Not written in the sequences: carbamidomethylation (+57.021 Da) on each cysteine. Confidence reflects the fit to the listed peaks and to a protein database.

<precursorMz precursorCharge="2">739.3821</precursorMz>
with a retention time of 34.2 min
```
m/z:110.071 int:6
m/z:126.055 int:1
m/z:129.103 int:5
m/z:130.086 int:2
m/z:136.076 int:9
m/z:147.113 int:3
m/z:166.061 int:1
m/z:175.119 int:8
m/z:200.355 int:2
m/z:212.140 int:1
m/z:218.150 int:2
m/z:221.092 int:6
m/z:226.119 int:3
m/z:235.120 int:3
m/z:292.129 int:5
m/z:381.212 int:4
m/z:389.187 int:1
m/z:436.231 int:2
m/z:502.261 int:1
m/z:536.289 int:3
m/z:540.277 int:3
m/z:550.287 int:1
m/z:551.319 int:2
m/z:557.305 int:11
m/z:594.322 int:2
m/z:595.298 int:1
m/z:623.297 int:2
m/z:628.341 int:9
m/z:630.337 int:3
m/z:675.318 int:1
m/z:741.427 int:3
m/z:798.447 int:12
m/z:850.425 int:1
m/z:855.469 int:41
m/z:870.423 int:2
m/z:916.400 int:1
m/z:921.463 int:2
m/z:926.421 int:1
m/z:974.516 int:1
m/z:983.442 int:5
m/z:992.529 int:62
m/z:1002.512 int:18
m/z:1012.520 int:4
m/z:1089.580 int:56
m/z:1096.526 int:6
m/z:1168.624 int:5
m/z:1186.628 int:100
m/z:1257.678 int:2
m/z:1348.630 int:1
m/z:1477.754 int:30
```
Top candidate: YGAPPHGGIAPGLDR
Confidence: high
Precursor error: +1.5 ppm | Share of listed intensity explained: 84% | Cleavages seen: 10 of 14 | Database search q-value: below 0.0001 | Order not fixed by the main ion series: Y1-G2, P11-D14
Fragment matches: 110.071: Imm-H | 136.076: Imm-Y | 175.119: y1+ | 221.092: b2+ | 226.119: internal GAP | 235.120: internal PH | 292.129: b3+ | 536.289: y11-H2O++ | 540.277: y5-NH3+ | 557.305: y5+ | 595.298: a6+ | 623.297: b6+ | 628.341: y6+ | 741.427: y7+ | 798.447: y8+ | 850.425: b9+ | 855.469: y9+ | 921.463: b10+ | 974.516: y10-H2O+ | 992.529: y10+ | 1089.580: y11+ | 1168.624: y12-H2O+ | 1186.628: y12+ | 1257.678: y13+ | 1477.754: parent+

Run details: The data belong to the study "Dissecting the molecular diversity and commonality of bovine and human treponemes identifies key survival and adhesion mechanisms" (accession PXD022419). Recorded for this sample: organism: Treponema phagedenis; material: cell pellet. The protease used was trypsin. The instrument was Q Exactive.